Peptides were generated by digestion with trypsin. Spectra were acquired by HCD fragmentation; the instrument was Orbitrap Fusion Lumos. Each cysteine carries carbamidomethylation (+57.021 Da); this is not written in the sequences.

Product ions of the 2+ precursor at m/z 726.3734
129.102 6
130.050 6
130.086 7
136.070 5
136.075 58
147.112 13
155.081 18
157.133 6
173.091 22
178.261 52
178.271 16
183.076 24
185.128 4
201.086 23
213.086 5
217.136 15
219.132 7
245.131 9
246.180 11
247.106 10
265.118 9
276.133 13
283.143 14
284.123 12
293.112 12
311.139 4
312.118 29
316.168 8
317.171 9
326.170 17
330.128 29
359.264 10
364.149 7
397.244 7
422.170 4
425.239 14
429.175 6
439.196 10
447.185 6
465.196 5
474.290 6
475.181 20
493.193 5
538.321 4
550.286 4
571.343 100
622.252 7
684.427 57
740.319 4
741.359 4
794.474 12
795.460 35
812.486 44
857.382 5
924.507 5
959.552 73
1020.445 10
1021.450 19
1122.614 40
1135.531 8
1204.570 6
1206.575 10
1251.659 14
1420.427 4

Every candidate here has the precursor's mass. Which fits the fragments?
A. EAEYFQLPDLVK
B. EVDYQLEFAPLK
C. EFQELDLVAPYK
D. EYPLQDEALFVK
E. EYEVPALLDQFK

Choose A, EAEYFQLPDLVK. Counting the matched b and y ions gives 13 for A, 1 for B, 1 for C, 4 for D and 2 for E.

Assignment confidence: almost certain
Fragment assignments:
571.34: y5
959.55: y8
136.08: immonium Y
684.43: y6
812.49: y7
1122.61: y9
795.46: y7-NH3
312.12: b3-H2O
330.13: b3
183.08: b2-H2O
201.09: b2
173.09: a2
475.18: b4-H2O
326.17: internal LPD
425.24: internal PDLV
1251.66: y10
283.14: internal YF-CO
147.11: y1
276.13: internal FQ
293.11: internal EY
794.47: y7-H2O
246.18: y2
439.20: internal YFQ
359.26: y3
265.12: internal EY-CO
364.15: internal AEY
130.09: y1-NH3
622.25: b5-H2O
129.10: y1-H2O
474.29: y4
493.19: b4
213.09: internal PD
465.20: a4
311.14: internal YF